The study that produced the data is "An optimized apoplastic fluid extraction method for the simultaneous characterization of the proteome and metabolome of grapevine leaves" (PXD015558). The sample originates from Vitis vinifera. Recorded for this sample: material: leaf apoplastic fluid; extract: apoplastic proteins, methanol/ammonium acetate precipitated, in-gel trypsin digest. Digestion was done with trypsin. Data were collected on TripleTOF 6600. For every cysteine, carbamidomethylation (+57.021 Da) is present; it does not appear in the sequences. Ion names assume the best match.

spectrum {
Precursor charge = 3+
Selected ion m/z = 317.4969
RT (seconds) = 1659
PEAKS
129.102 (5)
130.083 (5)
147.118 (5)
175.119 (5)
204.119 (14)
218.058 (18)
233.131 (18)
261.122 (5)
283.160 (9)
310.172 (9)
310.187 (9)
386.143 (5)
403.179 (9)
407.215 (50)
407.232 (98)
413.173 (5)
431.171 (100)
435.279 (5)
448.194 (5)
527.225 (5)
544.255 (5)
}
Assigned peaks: 147.118 [y1+ +K], 310.172 [y2+ +Y], 407.232 [y3+ +P], 204.119 [y3++], 218.058 [b2+ +CG], 431.171 [b4+ +VN], 544.255 [b5+ +I], 129.102 [y1-H2O+], 130.083 [y1-NH3+], 413.173 [b4-H2O+], 527.225 [b5-NH3+], 403.179 [a4+], 233.131 [PY-CO internal], 261.122 [PY internal]
Potential peptides:
1. CGVNIPYK | very strong, 98%
Calculated mass: 949.4691 Da; Precursor mass error: -0.3 ppm; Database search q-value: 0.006; Residues the ladder does not order: C1-G2, V3-N4